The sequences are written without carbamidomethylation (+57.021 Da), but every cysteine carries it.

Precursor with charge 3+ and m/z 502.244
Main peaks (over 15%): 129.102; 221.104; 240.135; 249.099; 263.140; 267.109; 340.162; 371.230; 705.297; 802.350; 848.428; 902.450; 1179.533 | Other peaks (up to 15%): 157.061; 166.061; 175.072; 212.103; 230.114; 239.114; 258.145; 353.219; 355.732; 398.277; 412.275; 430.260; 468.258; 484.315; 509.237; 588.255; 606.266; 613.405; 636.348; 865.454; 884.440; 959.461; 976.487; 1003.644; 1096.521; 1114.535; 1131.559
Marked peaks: y2 (263.140); b2 (267.109); b2-H2O (249.099); b8 (902.450); int PNQ (340.162); b10 (1114.535); int PNQKPA (636.348); int PNQK (468.258); b8-H2O (884.440); b10-H2O (1096.521); b5-H2O (588.255); a2 (239.114); b5 (606.266); int PN (212.103); int PAPDQ (509.237)
Proposed peptide: EHPNQKPAPDQPF
Match confidence: fairly high, 90%
Calculated monoisotopic mass: 1503.7106 Da; Intensity explained: 48%; Bonds covered: 5 of 12; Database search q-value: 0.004; Source protein: Probable holocytochrome-c-type synthase (cchl-1, P53703); Taxon: Caenorhabditis elegans; Stretches of unproven order: E1-H2, P3-Q5, K6-A8, P9-D10, P12-F13

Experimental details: Material from Caenorhabditis elegans was analysed. Digestion of the proteins employed chymotrypsin.